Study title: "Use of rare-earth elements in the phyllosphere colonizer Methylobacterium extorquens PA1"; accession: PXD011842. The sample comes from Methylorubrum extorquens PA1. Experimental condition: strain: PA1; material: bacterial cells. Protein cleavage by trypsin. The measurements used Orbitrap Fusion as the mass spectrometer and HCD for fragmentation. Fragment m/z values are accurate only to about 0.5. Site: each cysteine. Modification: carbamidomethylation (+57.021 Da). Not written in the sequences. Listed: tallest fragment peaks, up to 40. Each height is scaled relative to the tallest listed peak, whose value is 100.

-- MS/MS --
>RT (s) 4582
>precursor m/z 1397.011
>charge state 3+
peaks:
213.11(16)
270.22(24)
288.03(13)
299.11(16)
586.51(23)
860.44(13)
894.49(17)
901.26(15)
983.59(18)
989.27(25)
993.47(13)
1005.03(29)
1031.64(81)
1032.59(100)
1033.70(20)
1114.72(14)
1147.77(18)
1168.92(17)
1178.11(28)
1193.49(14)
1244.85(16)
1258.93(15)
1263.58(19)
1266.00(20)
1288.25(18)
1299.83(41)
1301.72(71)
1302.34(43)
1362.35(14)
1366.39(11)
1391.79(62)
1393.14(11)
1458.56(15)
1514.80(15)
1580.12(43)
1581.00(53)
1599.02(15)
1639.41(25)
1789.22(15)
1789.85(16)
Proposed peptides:
* STVIGGVNADYSVLTDKDEAGNRQTHWQDPWLFAQNR (weak)
Precursor neutral mass: 4188.011 Da
Peak annotations: [(270.22, "b3-H2O"), (288.03, "b3"), (1031.64, "y8"), (1244.85, "y32(3+)"), (1263.58, "b13"), (1301.72, "y34(3+)"), (1458.56, "b27(2+)"), (1580.12, "b29(2+)")]